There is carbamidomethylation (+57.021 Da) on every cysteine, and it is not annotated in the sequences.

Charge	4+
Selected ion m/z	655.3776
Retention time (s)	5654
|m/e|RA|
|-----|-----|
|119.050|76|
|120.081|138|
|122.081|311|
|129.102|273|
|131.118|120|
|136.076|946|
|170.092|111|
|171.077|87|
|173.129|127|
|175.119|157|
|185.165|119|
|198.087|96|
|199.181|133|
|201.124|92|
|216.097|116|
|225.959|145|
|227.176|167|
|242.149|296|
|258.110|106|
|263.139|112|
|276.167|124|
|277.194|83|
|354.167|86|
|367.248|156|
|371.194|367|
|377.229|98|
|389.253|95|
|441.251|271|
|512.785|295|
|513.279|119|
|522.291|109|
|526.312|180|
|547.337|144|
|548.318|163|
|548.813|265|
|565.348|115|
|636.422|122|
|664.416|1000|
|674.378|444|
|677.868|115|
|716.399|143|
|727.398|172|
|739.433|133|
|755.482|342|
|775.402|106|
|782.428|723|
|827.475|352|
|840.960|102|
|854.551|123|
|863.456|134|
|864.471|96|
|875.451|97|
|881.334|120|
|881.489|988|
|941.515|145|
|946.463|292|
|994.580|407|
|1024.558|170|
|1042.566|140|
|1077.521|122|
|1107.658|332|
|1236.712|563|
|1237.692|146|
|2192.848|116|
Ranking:
  RPIPTVYNTVLQELIVQQHLTR (confidence 99%)
Modified residues: none
Precursor mass error: +4.2 ppm
Share of listed intensity explained: 72%
From protein: Protein THYLAKOID FORMATION1, chloroplastic (A0A3Q7I9J3)
Measured neutral mass: 2617.481 Da
Interpreted peaks:
664.42  b6
881.49  y7
136.08  immonium Y
782.43  y6
1236.71  y10
674.38  y11-17^2+
994.58  y8
371.19  internal-LQE
827.48  b7
1107.66  y9
242.15  internal-LQ
512.79  b9-18^2+
441.25  y7^2+
526.31  y4
1024.56  b9-18
227.18  internal-LI
548.32  b5-17
175.12  y1
367.25  b3
1237.69  b11-17
941.52  b8
547.34  b5-18
1042.57  b9
199.18  internal-LI-28
739.43  y12^2+
173.13  internal-TV-28
276.17  y2
636.42  a6
513.28  b9-17^2+
216.10  internal-NT
565.35  b5
263.14  internal-VY
258.11  internal-QE
864.47  y7-17
198.09  internal-NT-18
389.25  y3
201.12  internal-TV

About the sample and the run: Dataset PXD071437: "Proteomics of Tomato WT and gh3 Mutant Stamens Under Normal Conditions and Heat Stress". Sample species: Solanum lycopersicum. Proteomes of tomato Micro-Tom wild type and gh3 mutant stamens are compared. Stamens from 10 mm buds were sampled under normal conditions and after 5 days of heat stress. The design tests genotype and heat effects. Experimental condition: strain: Micro-Tom; material: stamens from 10 mm floral buds. The digesting enzyme was trypsin. Instrument of acquisition: Q Exactive.